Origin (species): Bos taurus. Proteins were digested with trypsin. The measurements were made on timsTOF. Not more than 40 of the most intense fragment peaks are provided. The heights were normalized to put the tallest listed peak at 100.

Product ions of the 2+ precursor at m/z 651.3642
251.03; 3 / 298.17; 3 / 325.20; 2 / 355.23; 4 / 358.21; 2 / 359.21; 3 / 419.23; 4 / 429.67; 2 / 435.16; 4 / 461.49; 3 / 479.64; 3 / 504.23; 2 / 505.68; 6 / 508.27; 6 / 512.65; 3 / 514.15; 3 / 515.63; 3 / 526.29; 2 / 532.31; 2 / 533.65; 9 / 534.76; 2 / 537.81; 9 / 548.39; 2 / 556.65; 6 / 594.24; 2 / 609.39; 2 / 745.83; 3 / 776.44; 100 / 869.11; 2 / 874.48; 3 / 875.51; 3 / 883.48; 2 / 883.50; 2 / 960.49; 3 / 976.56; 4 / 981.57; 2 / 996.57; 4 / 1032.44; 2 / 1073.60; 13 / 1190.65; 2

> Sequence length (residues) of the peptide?
The peptide is 11 residues long.

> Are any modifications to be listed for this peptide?
No, none.

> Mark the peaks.
298.17 (a3); 419.23 (y3); 508.27 (b5-H2O); 526.29 (b5); 532.31 (y4); 776.44 (y6); 875.51 (y7); 883.48 (b8); 976.56 (y8); 1073.60 (y9)

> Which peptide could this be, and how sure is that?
{"LDPTVPFLPFR": "99%"}